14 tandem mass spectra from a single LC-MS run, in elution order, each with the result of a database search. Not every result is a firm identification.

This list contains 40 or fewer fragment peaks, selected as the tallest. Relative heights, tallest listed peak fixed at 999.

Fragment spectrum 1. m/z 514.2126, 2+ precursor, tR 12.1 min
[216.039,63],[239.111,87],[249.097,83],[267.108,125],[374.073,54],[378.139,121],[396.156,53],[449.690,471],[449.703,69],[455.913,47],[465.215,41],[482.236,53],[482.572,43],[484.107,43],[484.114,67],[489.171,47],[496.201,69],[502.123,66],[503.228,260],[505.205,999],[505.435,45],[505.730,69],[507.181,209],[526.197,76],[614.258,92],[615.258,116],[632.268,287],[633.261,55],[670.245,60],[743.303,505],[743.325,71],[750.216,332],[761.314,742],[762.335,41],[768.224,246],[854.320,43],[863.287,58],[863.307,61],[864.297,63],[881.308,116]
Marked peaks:
m/z 503.228: y3 +Y(ph)LK
m/z 632.268: y4 +E
m/z 761.314: y5 +E
m/z 449.690: y6(2+) +H
m/z 267.108: b2 +EH
m/z 396.156: b3 +E
m/z 768.224: b5 +EY(ph)
m/z 881.308: b6 +L
m/z 614.258: y4-H2O
m/z 743.303: y5-H2O
m/z 249.097: b2-H2O
m/z 378.139: b3-H2O
m/z 507.181: b4-H2O
m/z 750.216: b5-H2O
m/z 863.287: b6-H2O
m/z 239.111: a2
m/z 465.215: p-H3PO4(2+)
m/z 505.205: p-H2O(2+)
m/z 484.114: int. EEY(ph)-H2O
m/z 502.123: int. EEY(ph)
m/z 864.297: b6-H2O M+1
Ranking:
- EHEEY(ph)LK (confidence 95%)

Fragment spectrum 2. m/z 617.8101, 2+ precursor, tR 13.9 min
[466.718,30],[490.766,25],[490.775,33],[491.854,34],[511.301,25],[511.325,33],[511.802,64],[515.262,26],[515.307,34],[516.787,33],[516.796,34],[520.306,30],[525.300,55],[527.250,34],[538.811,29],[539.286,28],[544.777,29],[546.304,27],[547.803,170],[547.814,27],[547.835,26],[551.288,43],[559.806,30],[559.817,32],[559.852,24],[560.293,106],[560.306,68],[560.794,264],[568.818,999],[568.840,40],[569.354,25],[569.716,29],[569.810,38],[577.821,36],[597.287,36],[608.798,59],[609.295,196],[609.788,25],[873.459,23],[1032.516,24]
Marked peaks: nothing assigned
Ranking: unidentified

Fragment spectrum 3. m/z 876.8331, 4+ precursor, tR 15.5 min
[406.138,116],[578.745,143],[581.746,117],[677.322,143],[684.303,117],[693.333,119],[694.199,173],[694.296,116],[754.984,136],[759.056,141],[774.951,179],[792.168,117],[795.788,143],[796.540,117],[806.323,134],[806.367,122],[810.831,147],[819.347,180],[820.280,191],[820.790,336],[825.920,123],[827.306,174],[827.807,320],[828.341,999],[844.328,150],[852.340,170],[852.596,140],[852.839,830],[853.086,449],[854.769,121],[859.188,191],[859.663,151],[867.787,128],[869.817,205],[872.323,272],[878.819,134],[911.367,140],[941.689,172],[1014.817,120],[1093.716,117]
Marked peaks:
m/z 684.303: y6
m/z 852.340: p-H3PO4(4+)
m/z 872.323: p-H2O(4+)
m/z 852.596: p-H3PO4(4+) M+1
Ranking:
- LIHGEDS(ph)DSEGEEEGRGSSGC(cam)S(ph)EAGGAGHEEGR (confidence 10%)
- LIHGEDS(ph)DSEGEEEGRGSS(ph)GC(cam)SEAGGAGHEEGR (confidence 10%)
- LIHGEDS(ph)DSEGEEEGRGS(ph)SGC(cam)SEAGGAGHEEGR (confidence 10%)
- LIHGEDSDS(ph)EGEEEGRGSSGC(cam)S(ph)EAGGAGHEEGR (confidence 5%)
Same sequence; the site is what is uncertain.

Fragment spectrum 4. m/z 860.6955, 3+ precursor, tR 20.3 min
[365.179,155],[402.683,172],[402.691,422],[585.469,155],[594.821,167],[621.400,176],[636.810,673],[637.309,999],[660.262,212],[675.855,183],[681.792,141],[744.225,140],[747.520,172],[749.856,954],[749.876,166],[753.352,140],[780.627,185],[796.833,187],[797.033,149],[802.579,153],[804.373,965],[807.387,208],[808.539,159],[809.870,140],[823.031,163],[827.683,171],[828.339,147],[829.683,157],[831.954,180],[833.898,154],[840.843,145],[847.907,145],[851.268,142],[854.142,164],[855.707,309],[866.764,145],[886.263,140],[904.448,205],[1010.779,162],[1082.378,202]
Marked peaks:
m/z 804.373: y8
m/z 402.691: y8(2+)
m/z 636.810: y13(2+)
m/z 749.856: y15(2+) +PE
m/z 833.898: y17(2+) +PA
m/z 660.262: b6
m/z 1082.378: b10
m/z 637.309: y13(2+) M+1
Ranking:
- QENSSNSS(ph)PAPEPNSAVPSDGTEAK (confidence 35%)
- QENSSNS(ph)SPAPEPNSAVPSDGTEAK (confidence 10%)
- QENS(ph)SNSSPAPEPNSAVPSDGTEAK (confidence 5%)
- QENSS(ph)NSSPAPEPNSAVPSDGTEAK (confidence 5%)
Same sequence; the site is what is uncertain.

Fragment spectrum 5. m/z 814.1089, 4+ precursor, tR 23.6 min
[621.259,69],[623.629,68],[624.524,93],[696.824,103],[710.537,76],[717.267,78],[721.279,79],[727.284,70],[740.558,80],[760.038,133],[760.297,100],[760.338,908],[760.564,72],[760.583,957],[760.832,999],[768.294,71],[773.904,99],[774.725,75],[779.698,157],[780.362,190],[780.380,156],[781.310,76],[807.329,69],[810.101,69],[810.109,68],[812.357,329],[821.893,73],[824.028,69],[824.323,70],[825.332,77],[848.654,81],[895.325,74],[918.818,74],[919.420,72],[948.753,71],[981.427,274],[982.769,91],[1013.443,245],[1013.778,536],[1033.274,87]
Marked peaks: nothing assigned
Ranking: no peptide assigned

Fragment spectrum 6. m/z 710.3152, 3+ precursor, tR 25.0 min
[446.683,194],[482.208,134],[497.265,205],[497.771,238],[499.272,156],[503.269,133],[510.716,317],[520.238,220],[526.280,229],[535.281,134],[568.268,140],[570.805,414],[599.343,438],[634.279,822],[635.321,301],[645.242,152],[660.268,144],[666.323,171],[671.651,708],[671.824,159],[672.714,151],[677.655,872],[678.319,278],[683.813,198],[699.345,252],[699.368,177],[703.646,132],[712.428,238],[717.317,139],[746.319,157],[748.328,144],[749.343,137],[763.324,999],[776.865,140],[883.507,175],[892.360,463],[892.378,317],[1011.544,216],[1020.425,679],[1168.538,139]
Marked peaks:
m/z 520.238: y5
m/z 634.279: y6 +N
m/z 763.324: y7 +E
m/z 892.360: y8 +E
m/z 446.683: y8(2+)
m/z 482.208: y9(2+) +A
m/z 1020.425: y10 +G
m/z 510.716: y10(2+)
m/z 599.343: b5
m/z 712.428: b6 +L
m/z 683.813: b12(2+)
m/z 748.328: b13(2+) +E
m/z 660.268: y13-H3PO4(2+)
m/z 1011.544: b9-H3PO4
m/z 699.345: b13-H3PO4(2+)
m/z 677.655: p-H3PO4(3+)
Ranking:
- KLEEVLS(ph)TEGAEENGNSDK (confidence 75%)
- KLEEVLST(ph)EGAEENGNSDK (confidence 15%)
Same sequence; the site is what is uncertain.

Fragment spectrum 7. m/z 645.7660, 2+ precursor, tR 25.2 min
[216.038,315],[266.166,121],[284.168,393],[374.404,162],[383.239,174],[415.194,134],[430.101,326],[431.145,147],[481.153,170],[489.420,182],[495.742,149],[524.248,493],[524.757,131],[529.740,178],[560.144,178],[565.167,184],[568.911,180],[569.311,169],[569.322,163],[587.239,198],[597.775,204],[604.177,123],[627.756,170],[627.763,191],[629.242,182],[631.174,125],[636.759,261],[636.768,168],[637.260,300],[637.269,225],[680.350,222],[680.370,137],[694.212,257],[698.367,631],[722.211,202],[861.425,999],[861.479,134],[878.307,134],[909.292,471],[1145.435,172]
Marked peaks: nothing assigned
Ranking: no confident match

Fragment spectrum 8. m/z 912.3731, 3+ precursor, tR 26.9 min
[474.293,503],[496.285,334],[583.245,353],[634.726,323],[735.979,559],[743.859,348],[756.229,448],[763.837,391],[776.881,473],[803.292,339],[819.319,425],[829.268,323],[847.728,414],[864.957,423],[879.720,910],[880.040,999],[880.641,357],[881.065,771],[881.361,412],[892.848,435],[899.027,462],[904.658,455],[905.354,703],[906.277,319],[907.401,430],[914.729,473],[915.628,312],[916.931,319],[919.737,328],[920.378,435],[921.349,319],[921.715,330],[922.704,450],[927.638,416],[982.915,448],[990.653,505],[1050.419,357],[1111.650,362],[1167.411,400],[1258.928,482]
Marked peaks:
m/z 920.378: y14(2+)
m/z 634.726: b10(2+)
m/z 879.720: p-H3PO4(3+)
Ranking:
- KLSSSS(ph)EPY(ph)EEDEFNDDQSIKK (confidence 10%)
- KLSSSSEPY(ph)EEDEFNDDQS(ph)IKK (confidence 10%)
- KLSS(ph)SS(ph)EPYEEDEFNDDQSIKK (confidence 5%)
- KLSS(ph)SSEPY(ph)EEDEFNDDQSIKK (confidence 5%)
Same sequence; the site is what is uncertain.

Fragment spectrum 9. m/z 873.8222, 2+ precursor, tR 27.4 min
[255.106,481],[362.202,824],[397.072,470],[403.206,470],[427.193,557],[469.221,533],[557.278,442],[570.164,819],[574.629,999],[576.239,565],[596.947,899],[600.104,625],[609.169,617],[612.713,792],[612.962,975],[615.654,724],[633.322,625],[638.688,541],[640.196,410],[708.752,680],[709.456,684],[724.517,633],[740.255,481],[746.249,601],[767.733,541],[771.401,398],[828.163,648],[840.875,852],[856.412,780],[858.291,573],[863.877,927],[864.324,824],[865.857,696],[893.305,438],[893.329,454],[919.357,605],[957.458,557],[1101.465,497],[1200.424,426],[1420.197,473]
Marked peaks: nothing assigned
Ranking: no reliable match

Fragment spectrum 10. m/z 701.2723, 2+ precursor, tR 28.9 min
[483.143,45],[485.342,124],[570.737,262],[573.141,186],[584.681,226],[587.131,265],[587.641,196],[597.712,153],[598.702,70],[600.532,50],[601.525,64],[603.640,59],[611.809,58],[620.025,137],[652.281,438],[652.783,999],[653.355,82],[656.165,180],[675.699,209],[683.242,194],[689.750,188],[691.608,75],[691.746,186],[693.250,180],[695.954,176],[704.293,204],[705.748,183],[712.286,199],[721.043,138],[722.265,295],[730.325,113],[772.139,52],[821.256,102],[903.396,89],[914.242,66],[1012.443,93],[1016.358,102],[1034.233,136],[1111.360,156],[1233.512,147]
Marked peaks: nothing assigned
Ranking: no peptide assigned

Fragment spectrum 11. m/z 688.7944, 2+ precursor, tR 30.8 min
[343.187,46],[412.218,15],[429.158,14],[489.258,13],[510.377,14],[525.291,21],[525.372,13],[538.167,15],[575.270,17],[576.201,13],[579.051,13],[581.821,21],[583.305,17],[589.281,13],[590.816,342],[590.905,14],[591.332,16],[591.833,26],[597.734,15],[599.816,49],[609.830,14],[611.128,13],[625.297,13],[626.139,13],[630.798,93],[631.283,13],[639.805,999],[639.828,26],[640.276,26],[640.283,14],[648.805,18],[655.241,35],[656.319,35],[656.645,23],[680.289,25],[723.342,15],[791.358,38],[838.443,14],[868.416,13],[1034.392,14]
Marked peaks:
m/z 655.241: y5
m/z 1034.392: y8 +S(ph)IV
m/z 343.187: b2 +RW
m/z 525.291: b4-H3PO4
m/z 791.358: b6-H3PO4
m/z 639.805: p-H3PO4(2+)
m/z 680.289: p-NH3(2+)
Ranking:
- RWS(ph)IVS(ph)SPER (confidence 50%)
- RWS(ph)IVSS(ph)PER (confidence 35%)
Same sequence; the site is what is uncertain.

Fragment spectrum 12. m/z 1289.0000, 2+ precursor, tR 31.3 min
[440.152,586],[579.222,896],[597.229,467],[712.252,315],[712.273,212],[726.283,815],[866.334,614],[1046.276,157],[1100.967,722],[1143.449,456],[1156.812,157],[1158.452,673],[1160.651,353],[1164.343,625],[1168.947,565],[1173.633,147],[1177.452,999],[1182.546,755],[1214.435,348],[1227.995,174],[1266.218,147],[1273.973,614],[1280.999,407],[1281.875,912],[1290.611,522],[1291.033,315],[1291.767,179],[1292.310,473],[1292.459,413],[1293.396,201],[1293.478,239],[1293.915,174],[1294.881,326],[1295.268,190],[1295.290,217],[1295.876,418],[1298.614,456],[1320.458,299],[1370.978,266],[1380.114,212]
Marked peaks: nothing assigned
Ranking: unknown

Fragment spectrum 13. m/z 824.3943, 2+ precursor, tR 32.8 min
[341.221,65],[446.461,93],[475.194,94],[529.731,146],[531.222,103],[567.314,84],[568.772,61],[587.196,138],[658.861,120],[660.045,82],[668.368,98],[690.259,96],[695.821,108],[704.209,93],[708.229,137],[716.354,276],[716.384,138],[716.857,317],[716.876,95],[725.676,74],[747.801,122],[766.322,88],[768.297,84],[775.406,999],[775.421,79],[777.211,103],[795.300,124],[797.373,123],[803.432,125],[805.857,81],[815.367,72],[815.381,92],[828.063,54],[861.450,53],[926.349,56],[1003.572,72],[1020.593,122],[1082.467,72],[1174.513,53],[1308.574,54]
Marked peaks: nothing assigned
Ranking: unidentified

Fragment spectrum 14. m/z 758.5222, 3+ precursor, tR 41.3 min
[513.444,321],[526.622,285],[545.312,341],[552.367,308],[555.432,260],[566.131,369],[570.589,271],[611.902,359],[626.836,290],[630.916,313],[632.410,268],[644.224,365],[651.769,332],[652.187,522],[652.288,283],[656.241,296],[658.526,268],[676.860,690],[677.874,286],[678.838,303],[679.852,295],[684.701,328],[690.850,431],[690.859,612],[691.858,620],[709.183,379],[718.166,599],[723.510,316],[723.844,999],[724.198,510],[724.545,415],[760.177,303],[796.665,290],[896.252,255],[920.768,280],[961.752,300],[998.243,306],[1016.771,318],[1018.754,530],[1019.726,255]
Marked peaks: nothing assigned
Ranking: unidentified

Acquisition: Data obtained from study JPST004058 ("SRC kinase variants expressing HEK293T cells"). The specimen is from Homo sapiens. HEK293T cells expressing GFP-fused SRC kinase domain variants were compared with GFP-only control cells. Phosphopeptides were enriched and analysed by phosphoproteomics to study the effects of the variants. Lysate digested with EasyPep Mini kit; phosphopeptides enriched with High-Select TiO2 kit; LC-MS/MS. Conditions of this sample: strain: HEK293T; material: cell lysate; extract: TiO2 phosphopeptide enrichment. The protease here was trypsin.